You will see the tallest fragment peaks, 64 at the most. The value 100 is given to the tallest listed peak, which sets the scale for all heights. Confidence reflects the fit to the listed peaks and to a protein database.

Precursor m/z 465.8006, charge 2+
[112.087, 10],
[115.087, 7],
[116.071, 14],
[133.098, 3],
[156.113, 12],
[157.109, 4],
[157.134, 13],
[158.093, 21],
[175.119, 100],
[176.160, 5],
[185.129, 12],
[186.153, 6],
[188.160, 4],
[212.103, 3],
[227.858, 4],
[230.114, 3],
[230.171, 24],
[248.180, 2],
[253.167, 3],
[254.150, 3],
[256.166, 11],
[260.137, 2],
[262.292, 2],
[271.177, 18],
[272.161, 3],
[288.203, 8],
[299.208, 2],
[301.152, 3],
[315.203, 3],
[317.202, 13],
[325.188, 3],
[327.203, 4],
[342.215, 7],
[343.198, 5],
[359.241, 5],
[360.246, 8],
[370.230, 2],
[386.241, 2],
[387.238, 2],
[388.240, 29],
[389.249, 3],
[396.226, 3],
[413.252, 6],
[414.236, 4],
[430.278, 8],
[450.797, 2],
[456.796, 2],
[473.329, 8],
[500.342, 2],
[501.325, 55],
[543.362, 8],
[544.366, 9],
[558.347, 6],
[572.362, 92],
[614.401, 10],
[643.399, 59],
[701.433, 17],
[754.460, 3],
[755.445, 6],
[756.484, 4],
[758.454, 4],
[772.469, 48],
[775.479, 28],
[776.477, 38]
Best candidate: [TMT6plex]-SALAALR
Probability correct: 50%
Alternative assignments: [TMT6plex]-SALAAIR, probability 50%
Measured neutral mass: 929.587 Da
What each peak is for the leading candidate: imm(R-NH3) at 112.087; y1-H2O at 157.109; internal-AL-CO at 157.134; y1-NH3 at 158.093; y1 at 175.119; internal-AL at 185.129; intact tag at 230.171; internal-ALA at 256.166; y2-NH3 at 271.177; y2 at 288.203; b1 at 317.202; internal-ALAA at 327.203; y3-NH3 at 342.215; y3 at 359.241; a2 at 360.246; b2-H2O at 370.230; b2 at 388.240; y4-NH3 at 413.252; y4 at 430.278; prec-H2O(2+) at 456.796; a3 at 473.329; b3 at 501.325; y5 at 543.362; a4 at 544.366; b4 at 572.362; y6 at 614.401; b5 at 643.399; b6 at 756.484

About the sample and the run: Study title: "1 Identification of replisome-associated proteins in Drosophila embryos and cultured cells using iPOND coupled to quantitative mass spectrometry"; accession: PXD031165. The sample derives from Drosophila melanogaster. Sample conditions: extract: iPOND streptavidin pull-down of EdU-labelled nascent chromatin; multiplexed conditions: EdU pulse and thymidine chase replicates. enzyme=trypsin. Fragmentation | HCD.